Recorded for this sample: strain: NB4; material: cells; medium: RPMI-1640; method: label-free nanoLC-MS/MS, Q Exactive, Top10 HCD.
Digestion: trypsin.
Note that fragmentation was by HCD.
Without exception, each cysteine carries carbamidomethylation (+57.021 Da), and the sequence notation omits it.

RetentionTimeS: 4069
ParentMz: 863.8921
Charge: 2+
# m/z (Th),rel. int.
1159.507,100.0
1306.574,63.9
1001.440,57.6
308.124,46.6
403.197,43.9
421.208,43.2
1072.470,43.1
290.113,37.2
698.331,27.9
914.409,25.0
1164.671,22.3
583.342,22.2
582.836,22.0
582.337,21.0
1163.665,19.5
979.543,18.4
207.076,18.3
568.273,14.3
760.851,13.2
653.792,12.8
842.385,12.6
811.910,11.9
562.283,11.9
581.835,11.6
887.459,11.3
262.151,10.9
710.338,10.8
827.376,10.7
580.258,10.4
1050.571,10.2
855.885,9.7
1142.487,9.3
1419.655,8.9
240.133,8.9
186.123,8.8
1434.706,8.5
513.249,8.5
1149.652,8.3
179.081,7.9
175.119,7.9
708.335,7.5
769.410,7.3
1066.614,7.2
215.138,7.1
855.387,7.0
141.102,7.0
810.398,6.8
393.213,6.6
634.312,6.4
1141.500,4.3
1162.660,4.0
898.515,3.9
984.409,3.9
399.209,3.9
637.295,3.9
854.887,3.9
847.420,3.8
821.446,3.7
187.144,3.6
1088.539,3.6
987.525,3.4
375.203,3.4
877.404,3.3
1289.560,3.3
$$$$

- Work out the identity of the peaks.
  [(175.119, "y1"), (179.081, "a1"), (187.144, "internal-TL-CO"), (207.076, "b1"), (215.138, "internal-TL"), (262.151, "y2"), (290.113, "b2-H2O"), (308.124, "b2"), (393.213, "a3"), (399.209, "y3"), (403.197, "b3-H2O"), (421.208, "b3"), (513.249, "y4"), (568.273, "b4"), (580.258, "y11++"), (637.295, "b5-H2O"), (653.792, "y12++"), (698.331, "y6"), (708.335, "b6-H2O"), (710.338, "y13++"), (760.851, "y14++"), (827.376, "y7"), (854.887, "parent-H2O++"), (855.387, "parent-H2O++ M+1"), (855.885, "parent-H2O++ M+2"), (914.409, "y8"), (984.409, "y9-NH3"), (1001.440, "y9"), (1072.470, "y10"), (1141.500, "y11-H2O"), (1142.487, "y11-NH3"), (1159.507, "y11"), (1289.560, "y12-NH3"), (1306.574, "y12"), (1419.655, "y13")]

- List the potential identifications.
  (+43.01)-YTLFSASSEGQNHSR
Match confidence: 0.99

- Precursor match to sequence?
  m/z (calc) = 863.8926; error = -0.6 ppm.

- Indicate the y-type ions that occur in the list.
  y1, y2, y3, y4, y6, y7, y8, y9, y10, y11, y12, y13 and y14.